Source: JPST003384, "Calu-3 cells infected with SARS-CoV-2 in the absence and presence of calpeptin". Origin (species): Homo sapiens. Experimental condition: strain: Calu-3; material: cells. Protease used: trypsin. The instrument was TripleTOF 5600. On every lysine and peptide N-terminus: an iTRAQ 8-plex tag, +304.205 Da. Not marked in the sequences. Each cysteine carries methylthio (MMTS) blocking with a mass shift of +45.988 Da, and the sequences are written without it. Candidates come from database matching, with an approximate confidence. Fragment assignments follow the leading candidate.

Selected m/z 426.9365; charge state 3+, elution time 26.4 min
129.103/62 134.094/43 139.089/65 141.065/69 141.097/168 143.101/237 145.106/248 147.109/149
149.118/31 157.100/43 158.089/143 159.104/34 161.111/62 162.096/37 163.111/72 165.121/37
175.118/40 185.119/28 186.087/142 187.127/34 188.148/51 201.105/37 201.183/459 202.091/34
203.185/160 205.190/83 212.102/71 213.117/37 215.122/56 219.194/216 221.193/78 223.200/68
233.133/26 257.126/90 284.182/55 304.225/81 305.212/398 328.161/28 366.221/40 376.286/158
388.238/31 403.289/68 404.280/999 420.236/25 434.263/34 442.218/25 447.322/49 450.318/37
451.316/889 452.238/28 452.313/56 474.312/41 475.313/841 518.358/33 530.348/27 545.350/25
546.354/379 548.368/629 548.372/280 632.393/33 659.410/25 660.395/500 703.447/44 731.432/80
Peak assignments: y1 (451.316) | y2 (548.372) | b1 (404.280) | b2 (475.313) | b3 (546.354) | b4 (660.395) | b5 (731.432) | a1 (376.286) | a2 (447.322) | a3 (518.358) | int(AN) (186.087) | int(AANA) (328.161) | whole tag (305.212)
Ranking:
* VAANAPK [very strong]
Mods: only the fixed ones
Error: -3.1 ppm
Share of listed intensity explained: 52%
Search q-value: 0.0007
Protein match: Clathrin heavy chain 1 (CLTC, Q00610)
Measured neutral mass: 1277.788 Da
Order not fixed by the main ion series: none